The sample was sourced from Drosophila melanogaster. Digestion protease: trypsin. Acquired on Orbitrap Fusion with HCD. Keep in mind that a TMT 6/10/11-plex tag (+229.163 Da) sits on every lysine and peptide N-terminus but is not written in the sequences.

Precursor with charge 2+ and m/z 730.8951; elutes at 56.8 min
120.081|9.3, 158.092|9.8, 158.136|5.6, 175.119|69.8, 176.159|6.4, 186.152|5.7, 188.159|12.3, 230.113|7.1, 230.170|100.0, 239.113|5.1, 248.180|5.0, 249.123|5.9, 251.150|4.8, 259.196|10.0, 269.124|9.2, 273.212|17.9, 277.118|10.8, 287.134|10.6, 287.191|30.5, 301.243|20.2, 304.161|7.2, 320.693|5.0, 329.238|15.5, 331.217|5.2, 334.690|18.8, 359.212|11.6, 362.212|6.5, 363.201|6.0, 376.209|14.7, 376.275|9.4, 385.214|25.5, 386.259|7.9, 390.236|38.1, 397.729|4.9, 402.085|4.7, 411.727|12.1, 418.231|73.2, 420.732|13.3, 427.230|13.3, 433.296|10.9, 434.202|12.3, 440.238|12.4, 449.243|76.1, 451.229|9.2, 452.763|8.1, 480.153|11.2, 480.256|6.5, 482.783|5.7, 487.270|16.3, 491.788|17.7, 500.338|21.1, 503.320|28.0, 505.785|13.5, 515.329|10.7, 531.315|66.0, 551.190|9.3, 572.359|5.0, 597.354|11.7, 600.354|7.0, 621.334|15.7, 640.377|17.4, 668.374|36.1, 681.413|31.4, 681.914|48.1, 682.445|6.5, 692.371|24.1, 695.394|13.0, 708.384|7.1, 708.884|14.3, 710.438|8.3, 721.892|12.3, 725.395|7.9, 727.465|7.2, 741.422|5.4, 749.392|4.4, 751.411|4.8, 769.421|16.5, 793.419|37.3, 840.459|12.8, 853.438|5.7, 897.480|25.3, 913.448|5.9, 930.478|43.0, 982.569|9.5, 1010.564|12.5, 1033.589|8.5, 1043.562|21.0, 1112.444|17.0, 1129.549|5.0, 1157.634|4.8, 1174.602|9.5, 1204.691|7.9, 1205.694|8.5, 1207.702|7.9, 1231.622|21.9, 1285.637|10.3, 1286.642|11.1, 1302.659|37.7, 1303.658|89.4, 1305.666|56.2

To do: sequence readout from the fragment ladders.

The neutral mass of the precursor (m/z 730.8951, 2+) is 1459.776 Da.

We read the y series from the C-terminus, starting from water plus a proton (19.018):
y1 175.119: +156.101 = R
y2 304.161: +129.042 = E
y3 451.229: +147.068 = F
y5 621.334: +170.105 = a gap that fits A + V, or G + L/I (order open)
y6 692.371: +71.037 = A
y7 793.419: +101.048 = T
y8 930.478: +137.059 = H
y9 1043.562: +113.084 = L/I
y10 1174.602: +131.040 = M
Step from the last y ion to MH+: 286.18 = G with the terminal +229.16

In the b series, reading runs from the N-terminus and begins at a proton (1.007):
b1 287.191: +286.184 = G with the terminal +229.16
b2 418.231: +131.040 = M
b3 531.315: +113.084 = L/I
b4 668.374: +137.059 = H
b5 769.421: +101.047 = T
b6 840.459: +71.038 = A
b7 897.480: +57.021 = G
b8 1010.564: +113.084 = L/I
b9 1157.634: +147.070 = F
From: last b ion; to: whole peptide (MH+ - H2O); difference: 285.14 = a gap that fits E + R, or V + W (order open)

The matching sequence is GMLHTAGLFER, which has a calculated mass of 1459.781 Da. The masses do not tell L from I, so that choice is not read from the ladders.

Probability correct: 0.99
Matched peaks: y1 at 175.12; y2 at 304.16; y3 at 451.23; y5 at 621.33; y6 at 692.37; y7 at 793.42; y8 at 930.48; y9 at 1043.56; y10 at 1174.60; b1 at 287.19; b2 at 418.23; b3 at 531.32; b4 at 668.37; b5 at 769.42; b5++ at 385.21; b6 at 840.46; b6++ at 420.73; b7 at 897.48; b7++ at 449.24; b8 at 1010.56; b8++ at 505.79; b9 at 1157.63; y1-NH3 at 158.09; y2-NH3 at 287.13; y3-NH3 at 434.20; y8-NH3 at 913.45; b5-H2O at 751.41; b5-H2O++ at 376.21; b6-H2O++ at 411.73; b7-H2O++ at 440.24; a1 at 259.20; a2 at 390.24; a3 at 503.32; a4 at 640.38; a5 at 741.42; a8 at 982.57; parent-H2O++ at 721.89; int TAG at 230.11; int HT at 239.11; int FE-CO at 249.12; int LH at 251.15; int FE at 277.12; imm F at 120.08; cleaved tag at 230.17